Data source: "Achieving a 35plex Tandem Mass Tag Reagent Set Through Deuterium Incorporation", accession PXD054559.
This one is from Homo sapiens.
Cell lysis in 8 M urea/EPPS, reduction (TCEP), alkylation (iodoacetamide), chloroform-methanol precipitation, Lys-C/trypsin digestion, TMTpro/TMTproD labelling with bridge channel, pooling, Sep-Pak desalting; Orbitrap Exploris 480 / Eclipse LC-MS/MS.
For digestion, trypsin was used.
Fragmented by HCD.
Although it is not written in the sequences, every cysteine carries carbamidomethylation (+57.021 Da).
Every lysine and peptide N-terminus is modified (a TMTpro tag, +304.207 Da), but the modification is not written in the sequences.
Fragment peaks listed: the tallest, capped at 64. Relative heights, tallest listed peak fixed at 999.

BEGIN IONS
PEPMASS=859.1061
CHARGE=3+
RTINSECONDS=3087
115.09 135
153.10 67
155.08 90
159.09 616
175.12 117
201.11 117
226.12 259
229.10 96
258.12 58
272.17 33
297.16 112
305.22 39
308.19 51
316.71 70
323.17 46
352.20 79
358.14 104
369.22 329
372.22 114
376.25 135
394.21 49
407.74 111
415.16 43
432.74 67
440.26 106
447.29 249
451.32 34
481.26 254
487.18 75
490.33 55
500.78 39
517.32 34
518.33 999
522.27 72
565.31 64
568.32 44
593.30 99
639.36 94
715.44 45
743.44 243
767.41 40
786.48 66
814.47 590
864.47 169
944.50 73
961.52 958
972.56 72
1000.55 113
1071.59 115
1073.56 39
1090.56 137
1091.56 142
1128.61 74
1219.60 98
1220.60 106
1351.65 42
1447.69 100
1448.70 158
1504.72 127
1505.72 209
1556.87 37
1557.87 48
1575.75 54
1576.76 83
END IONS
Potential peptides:
1) AAAPQAWAGPMEEPPQAQAPPR (confident)
Mods: only the fixed ones
Intensity explained: 90%
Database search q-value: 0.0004
Protein match: Drebrin (DBN1, Q16643)
Position in protein: 391-412
Organism: Homo sapiens
Order taken from the database: P4-Q5, P10-M11
Peak annotations: 155.08 GP internal, 159.09 immonium W, 175.12 y1, 201.11 PM-CO internal, 226.12 PQ internal, 229.10 PM internal, 258.12 AW internal, 272.17 y2, 297.16 APQ internal, 305.22 whole tag, 323.17 PPQ internal, 352.20 y3-NH3, 358.14 PME internal, 369.22 y3, 376.25 b1, 394.21 PPQA internal, 415.16 GPME internal, 432.74 y8^2, 440.26 y4, 447.29 b2, 481.26 y9^2, 487.18 PMEE internal, 490.33 a3, 518.33 b3, 522.27 PPQAQ internal, 568.32 y5, 593.30 PPQAQA internal, 639.36 y6, 715.44 a5, 743.44 b5, 767.41 y7, 786.48 a6, 814.47 b6, 864.47 y8, 944.50 y9-NH3, 961.52 y9, 972.56 a7, 1000.55 b7, 1071.59 b8, 1090.56 y10, 1091.56 y10 isotope, 1128.61 b9, 1219.60 y11, 1220.60 y11 isotope, 1447.69 y13, 1448.70 y13 isotope, 1504.72 y14, 1505.72 y14 isotope, 1575.75 y15, 1576.76 y15 isotope